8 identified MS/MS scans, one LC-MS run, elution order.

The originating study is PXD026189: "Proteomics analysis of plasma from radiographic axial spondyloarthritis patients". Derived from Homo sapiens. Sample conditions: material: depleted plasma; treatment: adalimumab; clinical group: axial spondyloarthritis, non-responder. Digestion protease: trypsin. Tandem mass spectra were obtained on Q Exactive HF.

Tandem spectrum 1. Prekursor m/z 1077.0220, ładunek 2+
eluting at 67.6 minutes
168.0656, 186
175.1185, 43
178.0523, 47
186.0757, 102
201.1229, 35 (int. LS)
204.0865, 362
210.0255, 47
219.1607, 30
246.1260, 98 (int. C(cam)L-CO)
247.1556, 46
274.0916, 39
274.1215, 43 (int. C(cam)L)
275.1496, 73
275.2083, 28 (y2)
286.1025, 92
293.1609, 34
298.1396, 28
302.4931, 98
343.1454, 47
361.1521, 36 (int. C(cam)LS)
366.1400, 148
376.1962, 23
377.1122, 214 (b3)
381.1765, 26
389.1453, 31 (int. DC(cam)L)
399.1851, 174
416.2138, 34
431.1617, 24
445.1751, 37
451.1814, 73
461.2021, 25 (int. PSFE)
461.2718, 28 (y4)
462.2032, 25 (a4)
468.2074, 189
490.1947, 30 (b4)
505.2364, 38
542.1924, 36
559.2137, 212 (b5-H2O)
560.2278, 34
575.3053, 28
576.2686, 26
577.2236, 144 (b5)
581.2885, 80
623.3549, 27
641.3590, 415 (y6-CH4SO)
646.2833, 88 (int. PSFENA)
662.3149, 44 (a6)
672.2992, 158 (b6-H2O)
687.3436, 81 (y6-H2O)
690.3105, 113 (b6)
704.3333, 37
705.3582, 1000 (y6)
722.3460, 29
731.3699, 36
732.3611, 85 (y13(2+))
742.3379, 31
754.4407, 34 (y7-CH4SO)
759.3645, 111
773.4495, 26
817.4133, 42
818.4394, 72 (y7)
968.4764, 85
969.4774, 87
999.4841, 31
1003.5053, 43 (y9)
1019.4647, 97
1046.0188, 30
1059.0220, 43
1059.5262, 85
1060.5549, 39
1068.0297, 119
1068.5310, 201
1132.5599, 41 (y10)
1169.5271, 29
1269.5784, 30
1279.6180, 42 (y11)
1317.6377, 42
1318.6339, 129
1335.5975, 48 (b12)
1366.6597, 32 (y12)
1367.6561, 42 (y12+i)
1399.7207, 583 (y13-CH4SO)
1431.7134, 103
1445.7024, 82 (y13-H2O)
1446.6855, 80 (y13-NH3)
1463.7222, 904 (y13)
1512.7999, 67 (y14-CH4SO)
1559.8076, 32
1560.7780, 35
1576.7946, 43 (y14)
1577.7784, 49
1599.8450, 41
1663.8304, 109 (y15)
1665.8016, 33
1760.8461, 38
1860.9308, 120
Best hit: TDC(cam)LSLPSFENAIPM(ox)GEKK
Certainty: 90%

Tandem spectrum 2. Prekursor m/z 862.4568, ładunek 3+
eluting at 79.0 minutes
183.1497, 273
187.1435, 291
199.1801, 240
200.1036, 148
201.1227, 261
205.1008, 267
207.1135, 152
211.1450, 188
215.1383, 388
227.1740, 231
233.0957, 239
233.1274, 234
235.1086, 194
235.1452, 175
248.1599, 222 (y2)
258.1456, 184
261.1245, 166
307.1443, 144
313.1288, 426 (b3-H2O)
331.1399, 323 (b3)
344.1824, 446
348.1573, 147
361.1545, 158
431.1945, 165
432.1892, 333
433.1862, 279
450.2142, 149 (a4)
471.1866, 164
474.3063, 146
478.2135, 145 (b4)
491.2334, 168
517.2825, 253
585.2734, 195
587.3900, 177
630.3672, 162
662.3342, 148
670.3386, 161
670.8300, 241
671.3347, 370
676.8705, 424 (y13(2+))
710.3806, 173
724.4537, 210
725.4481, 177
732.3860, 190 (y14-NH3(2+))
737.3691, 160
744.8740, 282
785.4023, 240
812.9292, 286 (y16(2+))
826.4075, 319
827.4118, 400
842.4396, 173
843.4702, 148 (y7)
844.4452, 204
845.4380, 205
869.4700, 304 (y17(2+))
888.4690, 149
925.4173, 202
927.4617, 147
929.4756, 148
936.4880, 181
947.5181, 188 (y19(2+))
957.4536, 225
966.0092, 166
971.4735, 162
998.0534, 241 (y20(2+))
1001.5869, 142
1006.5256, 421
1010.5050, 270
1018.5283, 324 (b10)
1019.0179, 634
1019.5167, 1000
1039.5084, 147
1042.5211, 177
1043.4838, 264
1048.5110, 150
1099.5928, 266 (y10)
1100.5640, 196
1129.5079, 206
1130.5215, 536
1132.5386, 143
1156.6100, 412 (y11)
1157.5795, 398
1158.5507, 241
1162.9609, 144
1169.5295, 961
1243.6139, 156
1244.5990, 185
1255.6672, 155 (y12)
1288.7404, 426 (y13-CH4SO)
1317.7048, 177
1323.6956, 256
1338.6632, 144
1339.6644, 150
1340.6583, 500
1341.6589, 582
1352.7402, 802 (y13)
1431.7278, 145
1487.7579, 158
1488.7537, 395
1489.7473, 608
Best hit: GSWFLTGVLGSQPVGGQAHM(ox)VLVTK
Certainty: 99%

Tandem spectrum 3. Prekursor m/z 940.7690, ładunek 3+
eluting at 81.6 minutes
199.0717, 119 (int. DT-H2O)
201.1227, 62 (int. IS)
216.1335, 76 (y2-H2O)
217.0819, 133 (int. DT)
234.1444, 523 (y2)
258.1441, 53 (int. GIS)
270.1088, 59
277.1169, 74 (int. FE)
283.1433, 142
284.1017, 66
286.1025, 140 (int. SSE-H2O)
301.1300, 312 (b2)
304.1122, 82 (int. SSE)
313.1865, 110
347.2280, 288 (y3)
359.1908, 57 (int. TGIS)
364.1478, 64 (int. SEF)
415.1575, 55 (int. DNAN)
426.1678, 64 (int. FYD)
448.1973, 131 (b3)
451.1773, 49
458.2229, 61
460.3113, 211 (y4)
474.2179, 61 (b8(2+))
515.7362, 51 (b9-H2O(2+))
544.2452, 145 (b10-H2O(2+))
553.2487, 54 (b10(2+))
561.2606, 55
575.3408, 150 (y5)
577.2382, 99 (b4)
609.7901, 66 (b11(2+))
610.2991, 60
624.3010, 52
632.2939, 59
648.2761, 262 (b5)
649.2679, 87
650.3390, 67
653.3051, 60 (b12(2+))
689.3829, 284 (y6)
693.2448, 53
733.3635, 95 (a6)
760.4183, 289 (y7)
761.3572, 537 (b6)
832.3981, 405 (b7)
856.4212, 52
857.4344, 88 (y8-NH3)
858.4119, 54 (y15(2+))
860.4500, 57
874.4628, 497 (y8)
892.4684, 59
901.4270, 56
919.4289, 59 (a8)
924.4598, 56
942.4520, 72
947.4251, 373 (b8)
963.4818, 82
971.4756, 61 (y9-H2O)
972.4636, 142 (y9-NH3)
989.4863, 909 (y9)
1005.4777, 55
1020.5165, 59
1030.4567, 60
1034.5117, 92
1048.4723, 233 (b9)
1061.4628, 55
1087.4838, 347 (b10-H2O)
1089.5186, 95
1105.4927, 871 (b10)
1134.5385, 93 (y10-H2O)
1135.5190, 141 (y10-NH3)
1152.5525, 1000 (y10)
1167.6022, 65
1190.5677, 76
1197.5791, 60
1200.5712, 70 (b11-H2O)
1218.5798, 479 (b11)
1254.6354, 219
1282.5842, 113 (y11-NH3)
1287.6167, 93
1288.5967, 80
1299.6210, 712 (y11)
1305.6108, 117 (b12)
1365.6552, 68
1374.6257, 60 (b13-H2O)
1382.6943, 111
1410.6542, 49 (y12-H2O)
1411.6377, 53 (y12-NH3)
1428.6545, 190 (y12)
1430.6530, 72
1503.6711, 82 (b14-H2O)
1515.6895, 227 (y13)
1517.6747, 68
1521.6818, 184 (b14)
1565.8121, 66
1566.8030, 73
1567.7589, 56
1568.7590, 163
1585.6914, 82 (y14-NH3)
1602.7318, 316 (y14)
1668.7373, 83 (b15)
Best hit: YHFEALADTGISSEFYDNANDLLSK
Certainty: 99%

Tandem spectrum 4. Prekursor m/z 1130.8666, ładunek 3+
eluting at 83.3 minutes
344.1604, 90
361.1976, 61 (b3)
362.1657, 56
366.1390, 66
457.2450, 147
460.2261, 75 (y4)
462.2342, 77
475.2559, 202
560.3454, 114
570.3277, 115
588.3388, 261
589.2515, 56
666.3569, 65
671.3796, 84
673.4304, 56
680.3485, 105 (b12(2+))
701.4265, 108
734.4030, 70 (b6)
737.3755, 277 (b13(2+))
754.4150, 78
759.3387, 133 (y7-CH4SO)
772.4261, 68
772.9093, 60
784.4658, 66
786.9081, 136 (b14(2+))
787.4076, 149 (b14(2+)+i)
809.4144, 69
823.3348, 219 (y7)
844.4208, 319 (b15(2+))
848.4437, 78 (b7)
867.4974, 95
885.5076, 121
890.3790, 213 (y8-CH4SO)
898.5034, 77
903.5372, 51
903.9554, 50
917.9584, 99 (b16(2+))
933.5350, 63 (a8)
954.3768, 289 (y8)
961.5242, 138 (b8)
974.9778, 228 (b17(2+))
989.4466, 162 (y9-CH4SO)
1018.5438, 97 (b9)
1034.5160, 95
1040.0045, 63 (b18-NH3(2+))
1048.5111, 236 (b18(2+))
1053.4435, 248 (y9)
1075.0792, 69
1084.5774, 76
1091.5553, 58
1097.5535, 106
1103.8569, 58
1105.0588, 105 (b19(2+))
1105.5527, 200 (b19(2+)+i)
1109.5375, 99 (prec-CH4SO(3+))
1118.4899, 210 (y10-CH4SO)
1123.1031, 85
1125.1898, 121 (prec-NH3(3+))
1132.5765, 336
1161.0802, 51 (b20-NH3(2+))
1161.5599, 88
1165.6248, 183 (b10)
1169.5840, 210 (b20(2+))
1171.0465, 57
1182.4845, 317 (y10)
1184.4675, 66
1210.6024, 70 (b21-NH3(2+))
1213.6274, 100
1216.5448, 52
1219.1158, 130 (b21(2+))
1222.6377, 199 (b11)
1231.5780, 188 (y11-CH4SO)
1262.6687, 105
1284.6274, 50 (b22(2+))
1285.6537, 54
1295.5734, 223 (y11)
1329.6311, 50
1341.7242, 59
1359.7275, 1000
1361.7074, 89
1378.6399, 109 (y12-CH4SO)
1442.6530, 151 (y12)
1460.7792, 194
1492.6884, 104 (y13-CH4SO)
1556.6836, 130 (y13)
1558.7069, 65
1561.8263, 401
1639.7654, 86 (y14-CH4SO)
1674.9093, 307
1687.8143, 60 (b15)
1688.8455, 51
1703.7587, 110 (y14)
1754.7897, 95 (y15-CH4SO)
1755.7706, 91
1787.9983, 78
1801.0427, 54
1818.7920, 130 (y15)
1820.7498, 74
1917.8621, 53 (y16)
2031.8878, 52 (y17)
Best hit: GRFPLYNLGFGHNVDFNFLEVMSM(ox)ENNGR
Certainty: 99%
Probably co-isolated: LPYTIITTPPLKDFSLWEK (2+, m/z 1131.63): y3 462.2342, b4 475.2559, b5 588.3388, b6 701.4265, y6 809.4144, y11 1359.7275, y12 1460.7792, y13 1561.8263, y14 1674.9093, y15 1787.9983

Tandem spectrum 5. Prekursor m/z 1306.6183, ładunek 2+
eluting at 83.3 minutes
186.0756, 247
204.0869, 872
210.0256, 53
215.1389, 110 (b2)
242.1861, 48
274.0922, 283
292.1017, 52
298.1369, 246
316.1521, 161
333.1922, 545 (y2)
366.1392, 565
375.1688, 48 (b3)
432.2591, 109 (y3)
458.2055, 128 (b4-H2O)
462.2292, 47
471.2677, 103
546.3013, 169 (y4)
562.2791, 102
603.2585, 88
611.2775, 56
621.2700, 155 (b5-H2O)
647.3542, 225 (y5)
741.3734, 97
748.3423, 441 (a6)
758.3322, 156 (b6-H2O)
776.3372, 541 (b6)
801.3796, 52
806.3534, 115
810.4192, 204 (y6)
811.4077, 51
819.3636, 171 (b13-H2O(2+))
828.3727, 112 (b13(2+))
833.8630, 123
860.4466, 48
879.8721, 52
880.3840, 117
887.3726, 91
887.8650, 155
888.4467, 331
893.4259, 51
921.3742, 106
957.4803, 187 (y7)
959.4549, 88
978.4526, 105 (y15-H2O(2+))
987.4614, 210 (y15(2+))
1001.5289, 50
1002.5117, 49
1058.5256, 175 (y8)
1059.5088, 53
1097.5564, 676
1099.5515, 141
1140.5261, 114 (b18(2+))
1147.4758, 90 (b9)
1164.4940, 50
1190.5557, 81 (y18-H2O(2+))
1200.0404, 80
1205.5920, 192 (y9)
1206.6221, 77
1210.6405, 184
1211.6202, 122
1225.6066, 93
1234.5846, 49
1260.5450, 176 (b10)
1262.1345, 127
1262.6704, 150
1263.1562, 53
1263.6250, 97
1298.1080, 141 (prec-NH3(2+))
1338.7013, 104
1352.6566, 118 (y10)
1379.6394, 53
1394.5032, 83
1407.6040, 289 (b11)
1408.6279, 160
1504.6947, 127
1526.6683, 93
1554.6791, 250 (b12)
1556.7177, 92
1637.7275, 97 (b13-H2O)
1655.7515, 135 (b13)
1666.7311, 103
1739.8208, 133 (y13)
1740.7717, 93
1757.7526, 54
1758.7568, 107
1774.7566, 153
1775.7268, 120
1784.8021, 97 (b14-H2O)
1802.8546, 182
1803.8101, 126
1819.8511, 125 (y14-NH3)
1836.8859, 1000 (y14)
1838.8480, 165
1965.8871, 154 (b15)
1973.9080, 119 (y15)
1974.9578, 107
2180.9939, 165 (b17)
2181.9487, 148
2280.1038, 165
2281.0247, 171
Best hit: TIC(cam)TYHPNC(cam)LFFTFYTNVWK
Certainty: 90%

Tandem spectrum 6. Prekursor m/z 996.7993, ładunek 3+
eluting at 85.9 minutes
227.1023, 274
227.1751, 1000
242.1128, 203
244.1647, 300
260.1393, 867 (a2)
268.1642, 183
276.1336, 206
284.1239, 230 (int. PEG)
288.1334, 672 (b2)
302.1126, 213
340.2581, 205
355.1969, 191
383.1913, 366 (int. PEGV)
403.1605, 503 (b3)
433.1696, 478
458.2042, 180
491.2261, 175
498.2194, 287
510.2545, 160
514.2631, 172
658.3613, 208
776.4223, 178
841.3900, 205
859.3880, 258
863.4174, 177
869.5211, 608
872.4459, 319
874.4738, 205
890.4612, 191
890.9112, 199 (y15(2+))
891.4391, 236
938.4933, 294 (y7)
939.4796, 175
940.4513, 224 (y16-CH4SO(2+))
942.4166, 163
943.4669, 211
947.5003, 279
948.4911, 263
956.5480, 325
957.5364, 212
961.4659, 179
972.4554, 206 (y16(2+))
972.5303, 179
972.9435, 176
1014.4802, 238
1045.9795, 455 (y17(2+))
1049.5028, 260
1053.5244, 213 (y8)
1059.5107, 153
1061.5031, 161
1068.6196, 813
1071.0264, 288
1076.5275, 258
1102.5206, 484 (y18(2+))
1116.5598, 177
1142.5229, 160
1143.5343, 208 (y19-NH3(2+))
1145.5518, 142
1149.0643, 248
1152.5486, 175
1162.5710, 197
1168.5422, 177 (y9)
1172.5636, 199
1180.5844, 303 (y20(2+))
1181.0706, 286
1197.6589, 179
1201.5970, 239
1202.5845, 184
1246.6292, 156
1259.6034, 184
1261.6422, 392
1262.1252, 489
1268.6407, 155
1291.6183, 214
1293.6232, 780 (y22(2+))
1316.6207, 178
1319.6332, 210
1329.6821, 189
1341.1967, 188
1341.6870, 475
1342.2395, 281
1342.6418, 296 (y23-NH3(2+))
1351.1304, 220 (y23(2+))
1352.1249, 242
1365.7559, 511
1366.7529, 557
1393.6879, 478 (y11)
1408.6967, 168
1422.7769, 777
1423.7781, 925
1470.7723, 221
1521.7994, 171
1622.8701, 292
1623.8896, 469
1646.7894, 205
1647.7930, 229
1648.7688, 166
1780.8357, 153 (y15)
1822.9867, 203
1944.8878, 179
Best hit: TWDPEGVIFYGDTNPKDDWFM(ox)LGLR
Certainty: 90%

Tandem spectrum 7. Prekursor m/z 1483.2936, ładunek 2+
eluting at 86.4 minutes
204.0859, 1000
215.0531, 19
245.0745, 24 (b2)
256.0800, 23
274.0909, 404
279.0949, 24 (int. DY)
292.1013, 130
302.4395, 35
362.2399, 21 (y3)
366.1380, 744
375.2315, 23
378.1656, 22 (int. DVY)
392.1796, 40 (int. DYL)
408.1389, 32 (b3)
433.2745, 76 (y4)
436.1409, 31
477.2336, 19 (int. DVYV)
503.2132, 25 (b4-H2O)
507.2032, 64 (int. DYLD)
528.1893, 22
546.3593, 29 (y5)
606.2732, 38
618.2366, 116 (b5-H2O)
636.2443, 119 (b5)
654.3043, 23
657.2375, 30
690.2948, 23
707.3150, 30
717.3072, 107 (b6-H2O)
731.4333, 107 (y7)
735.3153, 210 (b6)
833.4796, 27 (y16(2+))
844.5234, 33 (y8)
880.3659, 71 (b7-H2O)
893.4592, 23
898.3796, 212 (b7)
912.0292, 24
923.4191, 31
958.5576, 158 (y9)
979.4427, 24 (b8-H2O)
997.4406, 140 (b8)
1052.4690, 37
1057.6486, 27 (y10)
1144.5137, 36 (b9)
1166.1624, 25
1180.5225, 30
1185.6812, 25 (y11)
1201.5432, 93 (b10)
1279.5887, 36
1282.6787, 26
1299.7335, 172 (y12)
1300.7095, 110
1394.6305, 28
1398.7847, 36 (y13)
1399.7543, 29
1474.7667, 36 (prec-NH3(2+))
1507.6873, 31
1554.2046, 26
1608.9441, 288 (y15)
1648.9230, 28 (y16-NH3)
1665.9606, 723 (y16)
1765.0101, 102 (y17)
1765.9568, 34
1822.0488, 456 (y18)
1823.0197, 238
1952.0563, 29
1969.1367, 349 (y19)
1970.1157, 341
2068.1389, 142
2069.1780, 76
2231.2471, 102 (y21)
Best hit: EDYLDVYVFGVGPLVNQVNINALASKK
Certainty: 99%

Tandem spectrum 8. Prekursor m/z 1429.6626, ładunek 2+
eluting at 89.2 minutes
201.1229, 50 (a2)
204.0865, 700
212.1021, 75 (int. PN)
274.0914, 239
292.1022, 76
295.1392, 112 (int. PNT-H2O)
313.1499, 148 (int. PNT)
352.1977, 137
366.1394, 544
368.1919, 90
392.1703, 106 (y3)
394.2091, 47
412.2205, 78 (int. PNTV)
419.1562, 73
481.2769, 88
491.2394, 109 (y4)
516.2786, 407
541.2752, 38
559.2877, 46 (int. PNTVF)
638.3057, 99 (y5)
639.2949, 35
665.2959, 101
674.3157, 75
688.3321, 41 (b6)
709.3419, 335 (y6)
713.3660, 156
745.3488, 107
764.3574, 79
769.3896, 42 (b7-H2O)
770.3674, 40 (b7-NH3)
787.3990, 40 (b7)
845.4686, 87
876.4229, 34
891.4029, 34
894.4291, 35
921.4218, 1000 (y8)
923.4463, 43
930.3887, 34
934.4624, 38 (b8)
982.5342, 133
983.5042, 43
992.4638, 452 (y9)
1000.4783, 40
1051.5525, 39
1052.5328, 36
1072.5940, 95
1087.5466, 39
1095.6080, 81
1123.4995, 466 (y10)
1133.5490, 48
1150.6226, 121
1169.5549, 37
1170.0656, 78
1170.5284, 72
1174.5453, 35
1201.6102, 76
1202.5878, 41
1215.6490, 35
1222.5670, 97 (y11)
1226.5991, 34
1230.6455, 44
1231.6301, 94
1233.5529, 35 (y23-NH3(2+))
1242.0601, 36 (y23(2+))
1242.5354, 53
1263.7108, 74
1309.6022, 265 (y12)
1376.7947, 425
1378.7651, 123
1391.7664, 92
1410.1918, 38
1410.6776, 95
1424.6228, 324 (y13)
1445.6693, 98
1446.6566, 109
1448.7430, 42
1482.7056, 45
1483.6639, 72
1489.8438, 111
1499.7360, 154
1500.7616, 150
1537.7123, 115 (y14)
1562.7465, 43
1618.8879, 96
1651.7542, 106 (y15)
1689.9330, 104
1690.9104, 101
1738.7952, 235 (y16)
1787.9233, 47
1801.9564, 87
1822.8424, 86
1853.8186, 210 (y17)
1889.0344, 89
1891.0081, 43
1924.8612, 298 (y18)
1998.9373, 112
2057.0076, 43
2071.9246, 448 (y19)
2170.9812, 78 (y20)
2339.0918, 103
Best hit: DIFPNTVFADSNIDSVMAPDAFVC(cam)GR
Certainty: 99%